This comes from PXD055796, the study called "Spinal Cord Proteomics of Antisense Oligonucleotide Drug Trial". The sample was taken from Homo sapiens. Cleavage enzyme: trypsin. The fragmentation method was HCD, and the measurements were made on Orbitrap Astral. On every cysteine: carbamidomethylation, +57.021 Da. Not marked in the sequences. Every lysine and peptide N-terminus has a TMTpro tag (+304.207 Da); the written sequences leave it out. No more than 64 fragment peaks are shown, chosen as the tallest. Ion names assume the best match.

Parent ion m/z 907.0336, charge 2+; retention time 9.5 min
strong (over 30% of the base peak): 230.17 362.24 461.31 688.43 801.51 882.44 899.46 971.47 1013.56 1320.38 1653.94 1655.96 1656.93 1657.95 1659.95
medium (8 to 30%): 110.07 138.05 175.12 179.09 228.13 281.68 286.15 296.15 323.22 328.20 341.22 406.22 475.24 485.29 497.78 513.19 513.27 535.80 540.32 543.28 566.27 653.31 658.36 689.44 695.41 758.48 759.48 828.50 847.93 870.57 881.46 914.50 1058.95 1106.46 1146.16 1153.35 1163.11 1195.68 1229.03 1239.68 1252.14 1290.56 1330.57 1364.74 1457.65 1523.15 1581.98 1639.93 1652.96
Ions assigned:
mz,ion
175.12,y1
228.13,internal GGI
286.15,y2-NH3
362.24,b1
461.31,b2
497.78,y11-H2O++
658.36,y7
688.43,b4
801.51,b5
881.46,y10-H2O
882.44,y10-NH3
899.46,y10
1195.68,b10-NH3
1239.68,y13
Leading candidate: GVINIIPGSGGIAGQR
Certainty: 0.99
Next best: none found
Elemental formula: C73[13C]7H138N22[15N]2O23 | Error: -0.9 ppm | Share of listed intensity explained: 29% | Source protein: Mitochondrial 10-formyltetrahydrofolate dehydrogenase (ALDH1L2, Q3SY69) | Residues: 642-657 | Organism: Homo sapiens